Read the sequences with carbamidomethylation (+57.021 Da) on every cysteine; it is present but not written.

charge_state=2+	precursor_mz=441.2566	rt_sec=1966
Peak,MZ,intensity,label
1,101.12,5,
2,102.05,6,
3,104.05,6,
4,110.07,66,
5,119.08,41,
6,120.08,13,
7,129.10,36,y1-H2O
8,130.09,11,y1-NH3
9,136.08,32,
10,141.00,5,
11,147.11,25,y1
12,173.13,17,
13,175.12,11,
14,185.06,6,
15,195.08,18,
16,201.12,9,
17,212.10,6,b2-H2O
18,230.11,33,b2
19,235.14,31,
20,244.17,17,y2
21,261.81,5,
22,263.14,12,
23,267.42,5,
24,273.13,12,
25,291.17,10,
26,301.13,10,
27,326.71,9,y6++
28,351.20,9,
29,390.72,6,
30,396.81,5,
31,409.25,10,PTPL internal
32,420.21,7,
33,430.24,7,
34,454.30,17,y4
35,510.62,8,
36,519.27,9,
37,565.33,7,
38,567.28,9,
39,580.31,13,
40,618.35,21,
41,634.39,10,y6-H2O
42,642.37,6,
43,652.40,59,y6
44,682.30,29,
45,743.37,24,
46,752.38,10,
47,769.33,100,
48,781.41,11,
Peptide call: TQPTPLPK
Match probability: 95%
Also possible: none
Modifications: none | Elemental formula: C40H68N10O12 | Calculated monoisotopic mass: 880.5018 Da | Bond coverage: 4 of 7
Another precursor seems to contribute: ISDSEGFK (2+, m/z 441.71): b2 at 201.12; y3 at 351.20; y5 at 567.28; y6 at 682.30; y7 at 769.33

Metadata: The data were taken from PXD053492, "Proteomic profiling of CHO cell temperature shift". Taxonomy: Cricetulus griseus. Conditions of this sample: strain: CHO-K1 (monoclonal antibody producing); material: cells; medium: SFM-II; treatment: temperature shift to 31 °C. Enzyme used for proteolysis: trypsin. The instrument was Orbitrap Eclipse, and the fragmentation method was HCD.